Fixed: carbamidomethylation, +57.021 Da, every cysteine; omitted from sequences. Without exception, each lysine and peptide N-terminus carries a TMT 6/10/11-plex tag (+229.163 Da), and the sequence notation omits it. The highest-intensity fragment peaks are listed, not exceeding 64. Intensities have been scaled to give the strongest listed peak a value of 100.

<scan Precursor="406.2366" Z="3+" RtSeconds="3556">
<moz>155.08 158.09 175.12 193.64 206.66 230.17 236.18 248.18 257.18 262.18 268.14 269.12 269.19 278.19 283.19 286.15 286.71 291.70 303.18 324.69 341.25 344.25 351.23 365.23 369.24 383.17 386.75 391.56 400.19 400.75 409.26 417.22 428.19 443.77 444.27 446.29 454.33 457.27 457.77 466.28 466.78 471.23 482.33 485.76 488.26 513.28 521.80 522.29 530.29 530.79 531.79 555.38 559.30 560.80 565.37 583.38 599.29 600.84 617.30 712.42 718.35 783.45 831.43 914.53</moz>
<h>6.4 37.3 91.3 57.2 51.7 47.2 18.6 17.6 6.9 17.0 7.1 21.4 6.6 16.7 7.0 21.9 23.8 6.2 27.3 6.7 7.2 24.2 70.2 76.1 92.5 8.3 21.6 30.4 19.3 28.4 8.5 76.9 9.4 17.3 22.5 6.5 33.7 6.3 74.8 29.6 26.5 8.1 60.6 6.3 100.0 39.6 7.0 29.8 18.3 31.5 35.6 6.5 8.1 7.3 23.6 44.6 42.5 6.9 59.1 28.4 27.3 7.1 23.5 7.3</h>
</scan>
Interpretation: RLTEANQR
Assignment confidence: 0.99
Chemical formula: C47[13C]4H90N17[15N]O16
Theoretical neutral mass: 1215.6887 Da
Error: -0.6 ppm
Explained intensity: 56%
Labelled peaks: 158.09 y1-NH3, 175.12 y1, 193.64 b1^2, 230.17 intact tag, 286.15 y2-NH3, 291.70 b3-H2O^2, 303.18 y2, 365.23 b4^2, 400.19 y3-NH3, 400.75 b5^2, 417.22 y3, 457.77 b6^2, 471.23 y4-NH3, 482.33 b2-NH3, 488.26 y4, 513.28 b7-NH3^2, 521.80 b7^2, 583.38 b3-NH3, 599.29 y5-H2O, 617.30 y5, 712.42 b4-NH3, 718.35 y6, 783.45 b5-NH3, 831.43 y7, 914.53 b6

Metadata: The analysed material came from Homo sapiens. Conditions of this sample: material: lung tissue; clinical group: never-smoker lung adenocarcinoma without EGFR or ALK alteration; extract: tryptic peptides, high-pH reversed-phase fraction, global proteome; fraction: 10. The sample was digested using trypsin. Note that the data were acquired on Q Exactive with HCD fragmentation.